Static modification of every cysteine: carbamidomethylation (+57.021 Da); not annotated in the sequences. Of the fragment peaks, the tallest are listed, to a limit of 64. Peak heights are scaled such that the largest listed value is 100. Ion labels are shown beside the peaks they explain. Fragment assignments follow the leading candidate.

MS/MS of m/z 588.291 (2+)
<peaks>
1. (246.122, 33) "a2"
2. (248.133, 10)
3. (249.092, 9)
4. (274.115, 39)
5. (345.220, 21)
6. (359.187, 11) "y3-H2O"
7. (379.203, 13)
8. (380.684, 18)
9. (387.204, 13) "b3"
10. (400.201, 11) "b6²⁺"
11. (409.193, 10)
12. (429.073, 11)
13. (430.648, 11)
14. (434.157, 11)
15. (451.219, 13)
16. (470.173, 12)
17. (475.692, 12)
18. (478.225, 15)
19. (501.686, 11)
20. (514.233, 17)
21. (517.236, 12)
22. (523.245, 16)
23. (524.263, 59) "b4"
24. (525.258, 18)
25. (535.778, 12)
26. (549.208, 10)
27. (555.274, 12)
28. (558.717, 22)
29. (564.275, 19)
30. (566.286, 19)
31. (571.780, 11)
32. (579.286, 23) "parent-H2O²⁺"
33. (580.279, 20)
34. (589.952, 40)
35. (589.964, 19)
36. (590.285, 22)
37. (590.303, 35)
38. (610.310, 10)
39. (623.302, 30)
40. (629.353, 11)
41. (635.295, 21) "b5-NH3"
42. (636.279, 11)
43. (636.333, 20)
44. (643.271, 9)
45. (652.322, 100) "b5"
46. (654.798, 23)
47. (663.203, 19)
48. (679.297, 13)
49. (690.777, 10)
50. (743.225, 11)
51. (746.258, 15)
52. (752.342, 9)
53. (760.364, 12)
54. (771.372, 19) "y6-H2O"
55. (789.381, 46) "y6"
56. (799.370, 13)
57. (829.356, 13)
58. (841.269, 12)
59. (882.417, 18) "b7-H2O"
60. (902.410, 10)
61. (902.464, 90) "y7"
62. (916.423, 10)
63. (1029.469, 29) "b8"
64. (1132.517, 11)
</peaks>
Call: CLLHQFTEK (near certain)
Modifications: only the fixed ones; Share of listed intensity explained: 37%; Cleavages seen: 6 of 8

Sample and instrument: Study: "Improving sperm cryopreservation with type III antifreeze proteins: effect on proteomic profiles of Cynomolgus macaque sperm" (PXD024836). Proteins were subjected to digestion with trypsin. Instrument = timsTOF Pro.